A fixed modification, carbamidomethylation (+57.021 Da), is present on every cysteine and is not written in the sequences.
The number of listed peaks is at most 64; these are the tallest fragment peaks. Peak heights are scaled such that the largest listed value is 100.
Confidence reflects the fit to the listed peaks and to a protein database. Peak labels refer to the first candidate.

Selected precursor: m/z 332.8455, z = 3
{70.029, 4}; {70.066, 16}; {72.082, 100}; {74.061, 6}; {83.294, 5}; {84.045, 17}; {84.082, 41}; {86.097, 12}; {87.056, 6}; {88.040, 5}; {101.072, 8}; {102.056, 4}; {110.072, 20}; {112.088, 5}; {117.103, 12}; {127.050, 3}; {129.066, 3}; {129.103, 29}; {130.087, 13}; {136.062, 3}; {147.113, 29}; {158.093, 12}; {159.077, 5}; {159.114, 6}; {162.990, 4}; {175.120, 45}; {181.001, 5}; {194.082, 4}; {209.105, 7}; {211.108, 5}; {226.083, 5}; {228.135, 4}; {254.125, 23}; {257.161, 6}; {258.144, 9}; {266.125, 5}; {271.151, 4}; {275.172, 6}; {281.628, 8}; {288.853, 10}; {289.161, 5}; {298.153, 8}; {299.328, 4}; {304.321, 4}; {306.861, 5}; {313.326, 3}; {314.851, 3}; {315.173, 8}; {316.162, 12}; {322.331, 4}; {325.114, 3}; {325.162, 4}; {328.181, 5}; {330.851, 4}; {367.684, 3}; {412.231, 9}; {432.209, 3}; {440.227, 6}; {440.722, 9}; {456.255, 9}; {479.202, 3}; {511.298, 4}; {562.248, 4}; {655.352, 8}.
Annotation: 72.082 imm V, 74.061 y1 2+, 84.045 imm Q-NH3, 84.082 imm K-NH3, 87.056 imm N, 101.072 imm Q, 110.072 imm H, 129.103 y1-H2O, 130.087 y1-NH3, 147.113 y1, 211.108 b2-NH3, 228.135 b2, 257.161 y2-H2O, 258.144 y2-NH3, 275.172 y2, 328.181 y6 2+, 412.231 y3, 440.227 y8-H2O 2+, 440.722 y8-NH3 2+, 511.298 y4, 655.352 y6
Putative peptide: VQNGSVHQK (confidence 0.99)
Molecular formula: C41H69N15O14; Calculated mass: 995.5148 Da; Error: -0.2 ppm; Share of listed intensity explained: 53%; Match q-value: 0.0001; Protein match: YTH domain-containing family protein 2 (YTHDF2, Q9Y5A9); Position in protein: 18-26; Protein's organism: Homo sapiens

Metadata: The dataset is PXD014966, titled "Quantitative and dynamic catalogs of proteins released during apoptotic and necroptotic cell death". The sample was prepared from Homo sapiens. Experimental condition: time: 7 h; method: label-free. The protein sample was treated with trypsin for digestion. Fragmentation technique: HCD.